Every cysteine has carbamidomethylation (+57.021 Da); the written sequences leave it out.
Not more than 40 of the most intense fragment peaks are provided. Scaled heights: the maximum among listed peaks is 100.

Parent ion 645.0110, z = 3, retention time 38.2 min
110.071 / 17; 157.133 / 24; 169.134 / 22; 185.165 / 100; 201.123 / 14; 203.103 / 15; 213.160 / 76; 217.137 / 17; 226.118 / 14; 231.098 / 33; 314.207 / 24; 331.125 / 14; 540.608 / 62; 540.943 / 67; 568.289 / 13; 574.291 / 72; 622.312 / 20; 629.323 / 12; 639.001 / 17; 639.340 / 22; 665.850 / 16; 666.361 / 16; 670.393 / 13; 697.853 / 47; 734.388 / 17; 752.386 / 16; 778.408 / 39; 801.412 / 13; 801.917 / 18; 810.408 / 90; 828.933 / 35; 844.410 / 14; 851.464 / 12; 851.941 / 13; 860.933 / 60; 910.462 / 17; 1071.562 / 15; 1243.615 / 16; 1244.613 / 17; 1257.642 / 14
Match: IVTPQHWTHVM[Oxidation]ELLGR
Conf.: probable, 90%
PTMs: oxidation on M11 | Error: +3.7 ppm | Matched intensity: 73% | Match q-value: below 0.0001 | Order not fixed by the main ion series: P4-Q5, T8-V10, M11-R16
Annotation: 110.071 is imm(H) | 185.165 is a2 | 201.123 is int VT | 213.160 is b2 | 226.118 is int PQ | 314.207 is b3 | 540.608 is y13 3+ | 540.943 is y13 3+ iso1 | 574.291 is y14 3+ | 629.323 is y10 2+ | 639.001 is parent-H2O 3+ | 639.340 is parent-H2O 3+ iso1 | 665.850 is y11-CH4SO 2+ | 697.853 is y11 2+ | 734.388 is y6 | 778.408 is y13-CH4SO 2+ | 810.408 is y13 2+ | 828.933 is y14-CH4SO 2+ | 860.933 is y14 2+ | 910.462 is y15 2+ | 1071.562 is y9 | 1257.642 is y10

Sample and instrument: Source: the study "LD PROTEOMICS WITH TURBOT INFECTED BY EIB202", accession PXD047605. Sample species: Scophthalmus maximus. Sample conditions: material: liver lipid droplets; time: 48 hours post-injection; treatment: PBS injection (control). Proteolysis: trypsin. How were the spectra acquired? On Q Exactive HF, using HCD.